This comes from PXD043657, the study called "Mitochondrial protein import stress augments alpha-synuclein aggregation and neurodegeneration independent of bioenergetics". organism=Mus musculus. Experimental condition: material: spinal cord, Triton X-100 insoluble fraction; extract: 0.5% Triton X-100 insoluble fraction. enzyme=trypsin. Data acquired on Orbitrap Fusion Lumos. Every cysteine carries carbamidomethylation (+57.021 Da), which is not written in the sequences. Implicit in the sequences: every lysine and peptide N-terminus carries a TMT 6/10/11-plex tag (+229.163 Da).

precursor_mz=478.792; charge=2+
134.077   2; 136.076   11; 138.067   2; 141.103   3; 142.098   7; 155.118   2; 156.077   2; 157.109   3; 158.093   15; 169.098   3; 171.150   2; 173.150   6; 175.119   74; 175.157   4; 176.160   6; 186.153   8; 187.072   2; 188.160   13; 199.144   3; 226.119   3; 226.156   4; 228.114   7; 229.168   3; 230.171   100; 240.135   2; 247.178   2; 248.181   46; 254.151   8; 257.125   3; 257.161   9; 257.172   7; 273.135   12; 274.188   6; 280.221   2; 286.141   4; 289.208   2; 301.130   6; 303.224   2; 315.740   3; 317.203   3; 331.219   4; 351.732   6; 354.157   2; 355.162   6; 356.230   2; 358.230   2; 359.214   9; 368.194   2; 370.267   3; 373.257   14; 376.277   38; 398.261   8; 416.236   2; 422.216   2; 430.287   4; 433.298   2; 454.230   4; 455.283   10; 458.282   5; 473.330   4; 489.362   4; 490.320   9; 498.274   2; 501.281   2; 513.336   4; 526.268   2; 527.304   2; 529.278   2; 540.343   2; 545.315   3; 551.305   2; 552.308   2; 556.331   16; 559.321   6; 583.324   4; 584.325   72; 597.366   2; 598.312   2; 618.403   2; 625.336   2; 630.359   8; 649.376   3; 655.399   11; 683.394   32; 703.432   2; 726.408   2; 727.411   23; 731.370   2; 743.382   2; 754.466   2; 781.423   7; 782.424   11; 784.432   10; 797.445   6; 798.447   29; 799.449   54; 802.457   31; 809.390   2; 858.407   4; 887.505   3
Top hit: PAGEVVR (0.98)
Mods: only the fixed ones
Chemical formula: C39[13C]4H74N11[15N]O12
Theoretical neutral mass: 955.5654 Da
Share of listed intensity explained: 43%
Bonds covered: 6 of 6
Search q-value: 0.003
Protein: Membrane protein MLC1 (Mlc1, Q8VHK5)
Residues whose order the peaks leave open: none
Peak assignments:
y1+	175.12
y2+	274.19
y3+	373.26
y5+	559.32
y6+	630.36
b2+	398.26
b3+	455.28
b4+	584.33
b5+	683.39
y1-H2O+	157.11
y1-NH3+	158.09
y2-NH3+	257.16
y3-NH3+	356.23
a2+	370.27
a4+	556.33
a5+	655.40
int(GEV)	286.14
whole tag	230.17